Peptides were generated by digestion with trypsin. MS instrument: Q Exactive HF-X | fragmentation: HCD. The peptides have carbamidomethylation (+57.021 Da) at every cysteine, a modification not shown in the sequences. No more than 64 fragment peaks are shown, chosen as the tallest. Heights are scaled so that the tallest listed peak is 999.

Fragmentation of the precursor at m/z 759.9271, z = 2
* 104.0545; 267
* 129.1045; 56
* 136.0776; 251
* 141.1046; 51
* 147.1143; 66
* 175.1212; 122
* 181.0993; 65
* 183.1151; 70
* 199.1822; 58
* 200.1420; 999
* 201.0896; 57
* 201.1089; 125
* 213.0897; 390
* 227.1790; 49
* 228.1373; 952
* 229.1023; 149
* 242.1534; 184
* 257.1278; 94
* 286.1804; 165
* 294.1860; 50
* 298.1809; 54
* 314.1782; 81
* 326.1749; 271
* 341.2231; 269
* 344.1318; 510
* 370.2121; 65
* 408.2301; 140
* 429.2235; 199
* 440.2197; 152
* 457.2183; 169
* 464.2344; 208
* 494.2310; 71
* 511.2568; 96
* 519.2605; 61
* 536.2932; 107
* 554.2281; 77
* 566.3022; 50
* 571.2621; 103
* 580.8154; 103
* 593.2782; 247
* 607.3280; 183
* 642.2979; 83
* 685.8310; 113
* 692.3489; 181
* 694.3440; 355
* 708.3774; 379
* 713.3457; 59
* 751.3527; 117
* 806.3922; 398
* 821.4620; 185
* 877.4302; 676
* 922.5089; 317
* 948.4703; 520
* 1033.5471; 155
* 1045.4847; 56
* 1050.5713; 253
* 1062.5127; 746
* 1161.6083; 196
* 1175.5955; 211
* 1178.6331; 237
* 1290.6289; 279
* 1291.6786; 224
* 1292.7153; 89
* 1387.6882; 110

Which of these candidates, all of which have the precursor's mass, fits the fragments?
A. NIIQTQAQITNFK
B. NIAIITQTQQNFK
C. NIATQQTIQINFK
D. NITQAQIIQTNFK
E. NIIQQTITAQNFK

E, sequence NIIQQTITAQNFK.

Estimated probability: 0.99
Identified fragments: [(129.10, "y1-H2O"), (147.11, "y1"), (200.14, "a2"), (228.14, "b2"), (286.18, "internal-ITA"), (294.19, "y2"), (341.22, "b3"), (370.21, "internal-IQQ"), (408.23, "y3"), (519.26, "y4-NH3"), (536.29, "y4"), (580.82, "y10-H2O 2+"), (607.33, "y5"), (708.38, "y6"), (821.46, "y7"), (922.51, "y8"), (1033.55, "y9-NH3"), (1050.57, "y9"), (1161.61, "y10-NH3"), (1178.63, "y10")]
Likely also present: MPDLNAANVESAMR/2 at m/z 759.87, with y1 175.12, b2 229.10, b3 344.13, b4 457.22, y4 464.23, b5 571.26, y5 593.28, b6 642.30, y6 692.35, y7 806.39, y8 877.43, y9 948.47, y10 1062.51, y11 1175.60, y12 1290.63, y13 1387.69